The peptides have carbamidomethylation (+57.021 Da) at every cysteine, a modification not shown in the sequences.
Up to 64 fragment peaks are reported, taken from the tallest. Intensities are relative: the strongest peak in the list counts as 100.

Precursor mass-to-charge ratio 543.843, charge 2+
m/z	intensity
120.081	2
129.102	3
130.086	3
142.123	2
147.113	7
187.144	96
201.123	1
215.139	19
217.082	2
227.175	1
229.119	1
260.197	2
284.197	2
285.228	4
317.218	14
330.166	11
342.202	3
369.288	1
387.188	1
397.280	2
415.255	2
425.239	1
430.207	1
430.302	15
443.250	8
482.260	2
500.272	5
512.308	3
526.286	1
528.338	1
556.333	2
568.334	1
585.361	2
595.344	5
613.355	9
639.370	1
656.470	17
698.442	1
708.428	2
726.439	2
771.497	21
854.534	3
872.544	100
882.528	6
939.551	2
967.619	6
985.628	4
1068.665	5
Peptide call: TLTDLLLGIK [confident, 99%]
Mods: none
Monoisotopic mass: 1085.6696 Da
Bonds covered: 8 of 9
Termini: one end was not made by the enzyme
Residues whose order the peaks leave open: none
Peak assignments:
| m/z | ion |
|---|---|
| 872.544 | y8 |
| 187.144 | a2 |
| 771.497 | y7 |
| 215.139 | b2 |
| 656.470 | y6 |
| 430.302 | y4 |
| 317.218 | y3 |
| 330.166 | internal LTD |
| 443.250 | internal LTDL |
| 147.113 | y1 |
| 967.619 | y9-18 |
| 985.628 | y9 |
| 129.102 | y1-18 |
| 854.534 | y8-18 |
| 130.086 | y1-17 |
| 342.202 | internal DLL |
| 260.197 | y2 |
| 217.082 | internal TD |
| 284.197 | internal LLG |
| 397.280 | internal LLLG |
| 227.175 | internal LL |
| 201.123 | internal DL-28 |
| 229.119 | internal DL |
| 639.370 | b6-18 |
| 526.286 | b5-18 |

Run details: The digestion used trypsin. Instrument used: Orbitrap Exploris 480.